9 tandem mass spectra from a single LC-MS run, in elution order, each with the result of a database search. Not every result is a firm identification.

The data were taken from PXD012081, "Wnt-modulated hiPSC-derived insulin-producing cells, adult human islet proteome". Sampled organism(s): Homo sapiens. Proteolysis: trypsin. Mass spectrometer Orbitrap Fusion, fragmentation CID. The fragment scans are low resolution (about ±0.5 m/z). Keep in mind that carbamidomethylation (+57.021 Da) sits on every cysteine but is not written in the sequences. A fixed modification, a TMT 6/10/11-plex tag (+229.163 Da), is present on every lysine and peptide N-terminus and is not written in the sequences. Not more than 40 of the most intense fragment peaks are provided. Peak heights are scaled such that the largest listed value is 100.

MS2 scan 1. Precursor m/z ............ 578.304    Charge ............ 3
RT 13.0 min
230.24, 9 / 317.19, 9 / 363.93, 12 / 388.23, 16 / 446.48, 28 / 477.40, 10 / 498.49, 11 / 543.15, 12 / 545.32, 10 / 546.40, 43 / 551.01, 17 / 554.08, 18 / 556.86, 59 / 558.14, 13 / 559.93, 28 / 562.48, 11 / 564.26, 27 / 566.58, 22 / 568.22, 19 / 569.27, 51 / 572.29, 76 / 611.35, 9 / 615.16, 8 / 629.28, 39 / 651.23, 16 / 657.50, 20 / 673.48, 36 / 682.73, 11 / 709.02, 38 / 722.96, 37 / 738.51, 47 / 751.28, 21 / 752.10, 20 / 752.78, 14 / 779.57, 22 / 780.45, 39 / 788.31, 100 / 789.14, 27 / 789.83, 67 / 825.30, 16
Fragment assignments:
| m/z | ion |
|---|---|
| 564.26 | y6 |
| 651.23 | y7 |
| 673.48 | y14++ |
| 709.02 | y15++ |
| 317.19 | b1 |
| 388.23 | b2 |
| 572.29 | b4 |
| 498.49 | b8++ |
| 657.50 | b12++ |
| 722.96 | b13++ |
| 751.28 | b14++ |
| 611.35 | b5-H2O |
| 629.28 | b5 or b11++ |
Proposed peptide: SAPSGPVR[Methyl]SSSGMGGR - strong, 85%
Modifications: methylation on R8
Theoretical neutral mass: 1731.8889 Da
Precursor neutral mass: 1731.890 Da

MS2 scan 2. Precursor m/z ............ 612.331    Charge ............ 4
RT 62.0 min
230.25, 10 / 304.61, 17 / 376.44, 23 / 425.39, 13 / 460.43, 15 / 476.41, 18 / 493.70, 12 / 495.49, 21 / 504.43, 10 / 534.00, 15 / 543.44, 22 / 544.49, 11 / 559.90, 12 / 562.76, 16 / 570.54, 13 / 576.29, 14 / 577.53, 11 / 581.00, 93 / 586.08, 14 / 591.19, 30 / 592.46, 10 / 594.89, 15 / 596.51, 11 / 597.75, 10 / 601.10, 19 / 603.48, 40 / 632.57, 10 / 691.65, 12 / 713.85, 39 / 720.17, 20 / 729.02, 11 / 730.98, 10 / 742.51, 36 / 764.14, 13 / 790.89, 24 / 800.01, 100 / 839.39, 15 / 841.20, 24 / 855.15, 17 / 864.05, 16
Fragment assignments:
| m/z | ion |
|---|---|
| 742.51 | y4 |
| 601.10 | y9++ |
| 713.85 | y11++ |
| 576.29 | y14+++ |
| 476.41 | b2 |
| 730.98 | b11++ |
Proposed peptide: M[Oxidation]VMIQDGPQNTGADKPLR isolated at M+1 - very weak, 20%; alternatively MVM[Oxidation]IQDGPQNTGADKPLR isolated at M+1 - very weak, 15%
Precursor neutral mass: 2445.295 Da (M+1 peak)

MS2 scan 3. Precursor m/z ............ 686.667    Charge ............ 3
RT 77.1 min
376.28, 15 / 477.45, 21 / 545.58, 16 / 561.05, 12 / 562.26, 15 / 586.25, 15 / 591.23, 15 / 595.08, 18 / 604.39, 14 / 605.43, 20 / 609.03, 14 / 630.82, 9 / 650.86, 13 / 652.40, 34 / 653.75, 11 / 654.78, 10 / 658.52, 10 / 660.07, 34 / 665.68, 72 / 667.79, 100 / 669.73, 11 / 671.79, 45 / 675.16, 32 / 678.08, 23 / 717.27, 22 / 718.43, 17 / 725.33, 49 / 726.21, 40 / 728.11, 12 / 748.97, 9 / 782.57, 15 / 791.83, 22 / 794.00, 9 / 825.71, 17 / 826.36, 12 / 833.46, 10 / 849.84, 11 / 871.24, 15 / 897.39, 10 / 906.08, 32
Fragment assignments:
| m/z | ion |
|---|---|
| 562.26 | y5 |
| 725.33 | y6 |
| 728.11 | y12++ |
| 604.39 | b3 |
| 717.27 | b4 |
| 561.05 | b7++ |
| 667.79 | b9++ |
| 748.97 | b10++ |
| 609.03 | b8-H2O++ |
| 658.52 | b9-H2O++ |
Proposed peptide: NFILDQCNVYN[Deamidated]SGQR - very weak, 35%; alternatively NFILDQCNVYNSGQ[Deamidated]R - very weak, 10%
Precursor neutral mass: 2056.979 Da

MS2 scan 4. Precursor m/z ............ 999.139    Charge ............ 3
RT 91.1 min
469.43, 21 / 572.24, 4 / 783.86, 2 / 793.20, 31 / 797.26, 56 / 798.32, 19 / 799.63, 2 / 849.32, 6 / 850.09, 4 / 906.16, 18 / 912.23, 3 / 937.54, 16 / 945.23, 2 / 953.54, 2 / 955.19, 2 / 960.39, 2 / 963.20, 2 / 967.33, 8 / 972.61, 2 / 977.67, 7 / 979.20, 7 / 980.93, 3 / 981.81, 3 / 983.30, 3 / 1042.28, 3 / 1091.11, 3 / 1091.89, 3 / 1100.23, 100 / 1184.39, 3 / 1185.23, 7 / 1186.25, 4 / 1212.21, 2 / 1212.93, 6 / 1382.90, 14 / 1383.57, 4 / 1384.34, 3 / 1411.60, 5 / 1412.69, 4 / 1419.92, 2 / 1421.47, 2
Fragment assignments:
| m/z | ion |
|---|---|
| 572.24 | y5 |
| 797.26 | y7 |
| 912.23 | y8 |
| 1411.60 | y12 |
| 1184.39 | y21++ |
| 937.54 | b6 |
| 469.43 | b6++ |
| 793.20 | b12++ |
| 849.32 | b13++ |
| 906.16 | b14++ |
| 1042.28 | b16++ |
| 1100.23 | b17++ |
| 1382.90 | b22++ |
| 1091.11 | b17-H2O++ |
| 798.32 | y7 13C |
| 1412.69 | y12 13C |
Proposed peptide: NRQPPDSGPMCDLLWSDPQPQN[Deamidated]GR - strong, 85%
Modifications: deamidation on N22
Theoretical neutral mass: 2994.3915 Da
Precursor neutral mass: 2994.395 Da

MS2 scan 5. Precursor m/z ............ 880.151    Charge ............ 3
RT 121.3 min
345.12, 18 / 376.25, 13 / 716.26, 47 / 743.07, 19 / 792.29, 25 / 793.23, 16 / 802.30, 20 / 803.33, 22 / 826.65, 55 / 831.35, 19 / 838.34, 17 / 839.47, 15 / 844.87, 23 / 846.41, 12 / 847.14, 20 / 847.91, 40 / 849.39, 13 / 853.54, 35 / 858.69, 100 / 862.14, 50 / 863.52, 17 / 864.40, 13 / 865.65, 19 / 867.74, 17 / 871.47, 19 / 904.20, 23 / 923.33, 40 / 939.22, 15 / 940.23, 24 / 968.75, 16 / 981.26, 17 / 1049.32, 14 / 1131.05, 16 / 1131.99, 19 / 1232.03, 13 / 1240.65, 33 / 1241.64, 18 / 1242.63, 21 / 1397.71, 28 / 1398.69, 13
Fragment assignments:
| m/z | ion |
|---|---|
| 376.25 | y1 |
| 831.35 | y5 |
| 716.26 | y8++ |
| 923.33 | y11++ |
| 981.26 | y12++ |
| 1131.05 | y14++ |
| 792.29 | b4 |
| 847.91 | b9++ |
| 904.20 | b10++ |
| 968.75 | b11++ |
| 1131.99 | b14++ |
| 838.34 | b9-H2O++ |
| 793.23 | b4 13C |
Proposed peptide: FYHDWNDKEIEVLNK isolated at M+1 - very strong, 99%
Modifications: only the fixed ones
Theoretical neutral mass: 2636.4207 Da
Precursor neutral mass: 2637.431 Da (M+1 peak)

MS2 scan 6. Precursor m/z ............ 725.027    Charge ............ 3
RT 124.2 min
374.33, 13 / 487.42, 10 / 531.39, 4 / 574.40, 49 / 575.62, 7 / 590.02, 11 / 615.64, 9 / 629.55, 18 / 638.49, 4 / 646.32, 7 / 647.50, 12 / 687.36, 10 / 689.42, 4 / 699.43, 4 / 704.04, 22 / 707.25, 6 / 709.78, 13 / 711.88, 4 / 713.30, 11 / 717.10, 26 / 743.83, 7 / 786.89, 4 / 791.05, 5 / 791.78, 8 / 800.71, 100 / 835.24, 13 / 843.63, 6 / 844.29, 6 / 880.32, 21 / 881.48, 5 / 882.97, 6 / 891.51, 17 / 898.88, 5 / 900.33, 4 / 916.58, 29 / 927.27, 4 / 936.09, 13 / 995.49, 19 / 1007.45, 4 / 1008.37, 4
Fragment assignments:
| m/z | ion |
|---|---|
| 374.33 | y3 |
| 487.42 | y4 |
| 574.40 | y5 |
| 687.36 | y6 |
| 916.58 | y8 |
| 590.02 | y10++ |
| 647.50 | y11++ |
| 531.39 | b3 |
| 646.32 | b4 |
| 880.32 | b6 |
| 995.49 | b7 |
| 629.55 | b9++ |
| 743.83 | b11++ |
| 800.71 | b12++ |
| 936.09 | b15++ |
| 699.43 | b5-H2O |
| 891.51 | b14-H2O++ |
| 689.42 | a5 |
| 881.48 | b6 13C |
Proposed peptide: TSIDAYDN[Deamidated]FDNISLAQR - strong, 85%; alternatively TSIDAYDNFDN[Deamidated]ISLAQR - very weak, 5%
Modifications: deamidation on N8
Theoretical neutral mass: 2172.0538 Da
Precursor neutral mass: 2172.059 Da

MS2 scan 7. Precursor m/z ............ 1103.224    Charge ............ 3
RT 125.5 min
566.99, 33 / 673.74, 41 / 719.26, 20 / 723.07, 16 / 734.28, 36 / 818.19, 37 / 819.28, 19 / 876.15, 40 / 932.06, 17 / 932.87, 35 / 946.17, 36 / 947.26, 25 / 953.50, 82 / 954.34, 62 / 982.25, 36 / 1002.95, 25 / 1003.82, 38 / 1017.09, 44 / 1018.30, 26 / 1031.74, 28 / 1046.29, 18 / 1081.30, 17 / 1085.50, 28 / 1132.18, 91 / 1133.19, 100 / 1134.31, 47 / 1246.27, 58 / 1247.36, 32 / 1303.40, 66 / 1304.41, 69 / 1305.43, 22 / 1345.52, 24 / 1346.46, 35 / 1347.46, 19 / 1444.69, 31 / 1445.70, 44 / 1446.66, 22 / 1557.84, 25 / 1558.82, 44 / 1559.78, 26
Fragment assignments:
| m/z | ion |
|---|---|
| 734.28 | y5 |
| 1132.18 | y9 |
| 1303.40 | y11 |
| 876.15 | y15++ |
| 932.87 | y16++ |
| 982.25 | y17++ |
| 719.26 | b4 |
| 818.19 | b5 |
| 946.17 | b6 |
| 1017.09 | b7 |
| 1345.52 | b10 |
| 1444.69 | b11 |
| 953.50 | b15++ |
| 1002.95 | b16++ |
| 1031.74 | y18++ or b17++ |
| 1246.27 | y10 or b9 |
| 819.28 | b5 13C |
| 947.26 | b6 13C |
Proposed peptide: CISEVQANN[Deamidated]VVLGQYVGNPDGEGEATK - very weak, 35%; alternatively CISEVQAN[Deamidated]NVVLGQYVGNPDGEGEATK - very weak, 30%; alternatively CISEVQ[Deamidated]ANNVVLGQYVGNPDGEGEATK - very weak, 20%
Precursor neutral mass: 3306.650 Da

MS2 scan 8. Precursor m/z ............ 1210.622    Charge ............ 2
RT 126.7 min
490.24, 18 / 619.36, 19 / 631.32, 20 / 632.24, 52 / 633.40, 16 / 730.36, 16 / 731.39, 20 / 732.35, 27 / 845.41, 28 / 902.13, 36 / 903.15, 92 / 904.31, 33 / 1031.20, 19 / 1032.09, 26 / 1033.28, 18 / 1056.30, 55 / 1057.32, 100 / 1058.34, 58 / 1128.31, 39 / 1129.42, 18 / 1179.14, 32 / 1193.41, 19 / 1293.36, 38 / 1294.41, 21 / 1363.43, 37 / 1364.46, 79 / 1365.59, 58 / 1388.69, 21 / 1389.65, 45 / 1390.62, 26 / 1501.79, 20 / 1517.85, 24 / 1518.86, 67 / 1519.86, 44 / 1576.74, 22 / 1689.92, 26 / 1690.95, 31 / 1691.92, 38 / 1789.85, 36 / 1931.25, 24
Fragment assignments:
| m/z | ion |
|---|---|
| 490.24 | y2 |
| 619.36 | y3 |
| 732.35 | y4 |
| 845.41 | y5 |
| 1057.32 | y7 |
| 1389.65 | y11 |
| 1518.86 | y12 |
| 1690.95 | y14 |
| 1789.85 | y15 |
| 631.32 | b4 |
| 730.36 | b5 |
| 902.13 | b7 |
| 1031.20 | b8 |
| 1363.43 | b12 |
| 1501.79 | y12-NH3 |
| 1128.31 | y8 or b10-NH3 |
| 1058.34 | y7 13C |
| 1390.62 | y11 13C |
| 1519.86 | y12 13C |
| 1691.92 | y14 13C |
Proposed peptide: DATNVGDEGGFAPN[Deamidated]ILENK - weak, 45%; alternatively DATN[Deamidated]VGDEGGFAPNILENK - weak, 40%
Precursor neutral mass: 2419.229 Da

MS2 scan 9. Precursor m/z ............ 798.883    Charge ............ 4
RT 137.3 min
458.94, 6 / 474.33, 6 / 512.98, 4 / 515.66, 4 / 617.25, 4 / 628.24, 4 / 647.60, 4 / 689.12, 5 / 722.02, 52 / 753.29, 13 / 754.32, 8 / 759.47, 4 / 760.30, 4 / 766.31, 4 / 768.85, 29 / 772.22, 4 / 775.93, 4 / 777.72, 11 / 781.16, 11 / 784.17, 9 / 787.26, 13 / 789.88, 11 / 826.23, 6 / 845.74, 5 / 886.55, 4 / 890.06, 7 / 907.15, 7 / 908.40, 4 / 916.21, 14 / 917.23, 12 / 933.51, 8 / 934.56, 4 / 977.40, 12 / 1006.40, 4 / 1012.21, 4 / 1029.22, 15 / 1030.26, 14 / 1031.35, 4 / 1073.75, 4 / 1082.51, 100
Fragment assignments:
| m/z | ion |
|---|---|
| 768.85 | y13++ |
| 890.06 | y15++ |
| 933.51 | y16++ |
| 977.40 | y17++ |
| 722.02 | y19+++ |
| 753.29 | b4 |
| 916.21 | b5 |
| 1029.22 | b6 |
Proposed peptide: DFFNYLPLSSQDPAPVRECHDPSDR isolated at M+1 - strong, 90%; alternatively DFFNYLPLSSQ[Deamidated]DPAPVRECHDPSDR - very weak, 5%
Modifications: only the fixed ones
Theoretical neutral mass: 3190.4981 Da
Precursor neutral mass: 3191.503 Da (M+1 peak)